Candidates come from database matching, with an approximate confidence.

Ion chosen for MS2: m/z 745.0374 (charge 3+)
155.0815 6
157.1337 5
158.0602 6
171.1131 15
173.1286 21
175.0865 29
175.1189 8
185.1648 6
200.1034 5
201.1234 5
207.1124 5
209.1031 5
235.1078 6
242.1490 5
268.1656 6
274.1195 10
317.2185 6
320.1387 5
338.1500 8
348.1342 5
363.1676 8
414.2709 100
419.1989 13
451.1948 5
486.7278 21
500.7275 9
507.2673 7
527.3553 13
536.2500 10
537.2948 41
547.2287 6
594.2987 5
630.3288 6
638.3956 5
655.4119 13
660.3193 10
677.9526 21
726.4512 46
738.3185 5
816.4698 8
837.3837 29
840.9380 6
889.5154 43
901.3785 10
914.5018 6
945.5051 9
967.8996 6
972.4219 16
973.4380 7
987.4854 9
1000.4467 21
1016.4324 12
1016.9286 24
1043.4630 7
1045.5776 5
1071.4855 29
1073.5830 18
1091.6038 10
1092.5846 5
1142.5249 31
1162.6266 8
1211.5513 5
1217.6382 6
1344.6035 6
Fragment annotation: 155.0815 -> PG internal; 171.1131 -> b2; 200.1034 -> AQ internal; 207.1124 -> YA-CO internal; 235.1078 -> YA internal; 242.1490 -> b3; 268.1656 -> IPG internal; 274.1195 -> AW[+15.9949] internal; 317.2185 -> y3; 363.1676 -> YAQ internal; 414.2709 -> y4; 419.1989 -> b8++; 500.7275 -> b9++; 507.2673 -> b5; 527.3553 -> y5; 536.2500 -> b10++; 594.2987 -> b6; 655.4119 -> y6; 726.4512 -> y7; 837.3837 -> b8; 889.5154 -> y8; 987.4854 -> y17-H2O++; 1000.4467 -> b9; 1071.4855 -> b10; 1142.5249 -> b11; 1162.6266 -> y10; 1344.6035 -> b12
Candidates, best first:
1. VAAQHSQDYAAW[+15.9949]YAQIPGLK 90%
Calculated monoisotopic mass: 2232.0964 Da | Mass error: -2.7 ppm | Share of listed intensity explained: 55% | Bonds covered: 14 of 19 | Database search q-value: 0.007 | From protein: Pyruvate dehydrogenase E1 component subunit beta (Pden_3891, A1B8W3) | Protein positions: 255-274 | Precursor neutral mass: 2232.090 Da

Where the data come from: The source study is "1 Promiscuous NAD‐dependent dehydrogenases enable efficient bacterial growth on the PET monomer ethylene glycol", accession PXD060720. Organism: Paracoccus denitrificans SD1. Sample conditions: material: cells. Digest: trypsin. The spectra come from Orbitrap Exploris 480, and fragmentation was by HCD.